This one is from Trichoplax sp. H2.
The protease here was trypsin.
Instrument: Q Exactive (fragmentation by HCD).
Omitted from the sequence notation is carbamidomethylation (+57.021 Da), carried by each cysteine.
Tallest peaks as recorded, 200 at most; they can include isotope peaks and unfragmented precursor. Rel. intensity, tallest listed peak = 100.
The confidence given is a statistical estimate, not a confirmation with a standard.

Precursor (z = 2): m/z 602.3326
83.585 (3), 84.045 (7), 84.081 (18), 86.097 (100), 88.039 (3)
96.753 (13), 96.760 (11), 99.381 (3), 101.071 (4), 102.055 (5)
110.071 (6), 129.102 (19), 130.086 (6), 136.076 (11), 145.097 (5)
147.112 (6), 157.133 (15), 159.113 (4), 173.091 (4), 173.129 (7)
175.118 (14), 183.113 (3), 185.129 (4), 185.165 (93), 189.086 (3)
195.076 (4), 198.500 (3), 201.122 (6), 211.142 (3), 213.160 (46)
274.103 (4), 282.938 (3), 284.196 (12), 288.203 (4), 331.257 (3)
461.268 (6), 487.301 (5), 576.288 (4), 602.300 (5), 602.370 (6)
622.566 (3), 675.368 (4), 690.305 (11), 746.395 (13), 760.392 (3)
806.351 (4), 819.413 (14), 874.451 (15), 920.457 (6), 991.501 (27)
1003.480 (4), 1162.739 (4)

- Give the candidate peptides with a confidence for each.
  - LVATGSVDNSIK | 0.99

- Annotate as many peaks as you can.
  - imm(K-NH3), 84.081
- imm(L/I), 86.097
- imm(D), 88.039
- y1-H2O, 129.102
- y1-NH3, 130.086
- int AT-CO, 145.097
- y1, 147.112
- int AT, 173.091
- int SI-CO, 173.129
- int SI-H2O, 183.113
- a2, 185.165
- int SI, 201.122
- b2, 213.160
- b3, 284.196
- y4, 461.268
- y5, 576.288
- y6, 675.368
- y8, 819.413
- y9, 920.457
- y10, 991.501